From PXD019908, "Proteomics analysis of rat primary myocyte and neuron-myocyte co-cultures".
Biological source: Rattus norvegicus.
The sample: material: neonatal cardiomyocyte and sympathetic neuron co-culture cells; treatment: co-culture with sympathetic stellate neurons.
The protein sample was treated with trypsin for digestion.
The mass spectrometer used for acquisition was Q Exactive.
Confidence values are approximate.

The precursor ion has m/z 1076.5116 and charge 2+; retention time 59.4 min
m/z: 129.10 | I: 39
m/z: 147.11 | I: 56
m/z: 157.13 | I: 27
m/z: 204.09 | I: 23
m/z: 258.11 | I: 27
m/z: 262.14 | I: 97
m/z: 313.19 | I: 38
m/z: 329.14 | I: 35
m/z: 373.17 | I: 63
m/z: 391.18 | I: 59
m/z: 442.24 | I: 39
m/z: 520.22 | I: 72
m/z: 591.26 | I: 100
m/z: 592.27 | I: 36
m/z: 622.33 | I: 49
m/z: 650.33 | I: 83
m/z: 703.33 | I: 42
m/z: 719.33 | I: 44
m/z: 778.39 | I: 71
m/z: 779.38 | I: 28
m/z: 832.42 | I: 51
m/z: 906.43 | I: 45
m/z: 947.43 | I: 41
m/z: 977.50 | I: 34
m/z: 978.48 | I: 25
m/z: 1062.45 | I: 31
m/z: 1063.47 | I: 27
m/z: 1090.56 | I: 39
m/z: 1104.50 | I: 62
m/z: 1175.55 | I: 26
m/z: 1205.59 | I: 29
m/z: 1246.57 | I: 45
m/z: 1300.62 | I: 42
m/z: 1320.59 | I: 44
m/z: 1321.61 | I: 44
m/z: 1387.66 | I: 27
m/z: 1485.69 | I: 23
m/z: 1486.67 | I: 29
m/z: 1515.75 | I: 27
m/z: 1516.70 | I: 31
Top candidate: ALQEAHQQALDDLQAEEDK
How sure: secure
Close rivals: -
Calculated mass: 2151.0080 Da
Explained intensity: 70%
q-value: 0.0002
Stretches of unproven order: A1-Q3, A5-H6
Identified fragments: [(591.26, "y5"), (262.14, "y2"), (650.33, "b6"), (520.22, "y4"), (778.39, "b7"), (373.17, "y3-H2O"), (391.18, "y3"), (147.11, "y1"), (832.42, "y7"), (1246.57, "y11"), (906.43, "b8"), (1320.59, "b12"), (719.33, "y6"), (947.43, "y8"), (442.24, "b4"), (129.10, "y1-H2O"), (1090.56, "b10"), (313.19, "b3"), (977.50, "b9"), (1062.45, "y9"), (1205.59, "b11"), (258.11, "int(QE)"), (157.13, "a2"), (1175.55, "y10"), (1485.69, "y13-NH3")]